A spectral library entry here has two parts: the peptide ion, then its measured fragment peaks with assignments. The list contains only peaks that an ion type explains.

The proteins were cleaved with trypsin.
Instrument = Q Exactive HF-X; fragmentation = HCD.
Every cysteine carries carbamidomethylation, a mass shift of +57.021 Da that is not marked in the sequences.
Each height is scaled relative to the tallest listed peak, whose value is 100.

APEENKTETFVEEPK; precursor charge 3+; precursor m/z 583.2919
102.0563 : 8 imm(E)
120.0826 : 22 imm(F)
129.1041 : 28 y1-H2O
141.1041 : 46 a2
147.1149 : 10 y1
169.0995 : 28 b2
199.1104 : 16 int. PE-CO
226.1582 : 15 y2-H2O
227.1052 : 16 int. PE
231.1006 : 6 int. TE
243.1487 : 7 int. NK
244.1687 : 100 y2
259.0961 : 7 int. EE
355.2028 : 16 y3-H2O
356.1493 : 9 int. PEE
373.2130 : 9 y3
470.1967 : 9 int. PEEN
484.2456 : 6 y4-H2O
502.2580 : 24 y4
559.6130 : 96 y14^3+
565.2689 : 8 b10-H2O^2+
601.3278 : 35 y5
604.3205 : 6 y10^2+
661.3453 : 7 y11^2+
716.8652 : 13 y12-H2O^2+
717.3511 : 14 y12-NH3^2+
725.8651 : 11 y12^2+
748.3980 : 28 y6
781.3788 : 22 y13-H2O^2+
790.3888 : 37 y13^2+
838.9162 : 18 y14^2+
849.4462 : 25 y7
978.4919 : 16 y8
1079.5341 : 19 y9
Chance of being right: 99%

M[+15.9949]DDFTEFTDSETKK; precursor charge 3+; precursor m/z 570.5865
102.0567 : 18 imm(E)
120.0826 : 100 imm(F)
129.1041 : 39 y1-H2O
130.0884 : 10 y1-NH3
147.1149 : 22 y1
199.0743 : 6 b2-CH4SO
263.0726 : 9 b2
296.6721 : 7 y5^2+
314.1033 : 6 b3-CH4SO
376.2609 : 10 y3
378.0982 : 10 b3
404.7112 : 10 y7^2+
478.2461 : 11 y8^2+
533.7633 : 8 y9-H2O^2+
549.2515 : 9 prec-CH4SO^3+
592.3387 : 25 y5
608.2081 : 9 b5-H2O
691.2642 : 13 b6-CH4SO
707.3668 : 37 y6
755.2634 : 8 b6
808.4147 : 42 y7
955.4839 : 22 y8
Chance of being right: 99%

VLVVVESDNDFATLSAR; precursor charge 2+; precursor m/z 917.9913
120.0824 : 24 imm(F)
185.1671 : 36 a2
213.1626 : 92 b2
298.2159 : 14 int. VVV
312.2321 : 100 b3
333.1952 : 20 y3
383.3066 : 16 a4
411.3021 : 59 b4
446.2798 : 15 y4
547.3256 : 15 y5
765.4294 : 16 y7
994.5147 : 16 y9
1109.5323 : 19 y10
1196.5702 : 49 y11
1325.6162 : 60 y12
1424.6907 : 51 y13
1523.7646 : 19 y14
Chance of being right: 99%

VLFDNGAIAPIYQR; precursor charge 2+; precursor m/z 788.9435
101.0726 : 14 imm(Q)
120.0826 : 57 imm(F)
136.0775 : 12 imm(Y)
175.1214 : 24 y1
185.1673 : 54 a2
213.1625 : 57 b2
233.1681 : 13 int. LF-CO
235.1108 : 11 int. FD-CO
242.1524 : 12 int. GAI
243.1109 : 9 int. NGA
261.1630 : 11 int. LF
263.1060 : 16 int. FD
303.1818 : 8 y2
376.1913 : 12 int. LFD
377.1501 : 6 int. FDN
466.2478 : 13 y3
629.2974 : 13 b6-NH3
659.3655 : 6 y5-NH3
676.3867 : 79 y5
700.3422 : 10 b7-NH3
747.4240 : 100 y6
860.5100 : 64 y7
901.4860 : 22 b9
931.5490 : 19 y8
1217.6421 : 26 y11
1347.6857 : 8 y12-NH3
1364.7125 : 25 y12
Chance of being right: 90%

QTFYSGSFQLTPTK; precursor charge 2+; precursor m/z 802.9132
101.0728 : 13 a1
120.0826 : 68 imm(F)
129.1042 : 25 y1-H2O
130.0882 : 12 y1-NH3
136.0776 : 89 imm(Y)
147.1148 : 31 y1
171.1153 : 10 int. TP-CO
199.1103 : 8 int. TP
202.1214 : 19 a2
212.1058 : 36 b2-H2O
213.0898 : 13 b2-NH3
230.1167 : 45 b2
230.1530 : 6 y2-H2O
248.1639 : 21 y2
251.1064 : 9 int. YS
327.2085 : 9 y3-H2O
345.2178 : 100 y3
359.1754 : 23 b3-H2O
360.1590 : 9 b3-NH3
377.1871 : 16 b3
446.2673 : 41 y4
523.2256 : 11 b4-NH3
559.3560 : 11 y5
610.2592 : 8 b5-NH3
687.4174 : 10 y6
793.9062 : 54 prec-H2O^2+
834.4865 : 11 y7
921.5137 : 11 y8
978.5384 : 46 y9
1047.5554 : 7 y10-H2O
1065.5721 : 77 y10
1228.6367 : 39 y11
1242.6007 : 9 b11-H2O
1375.7118 : 32 y12
Chance of being right: 99%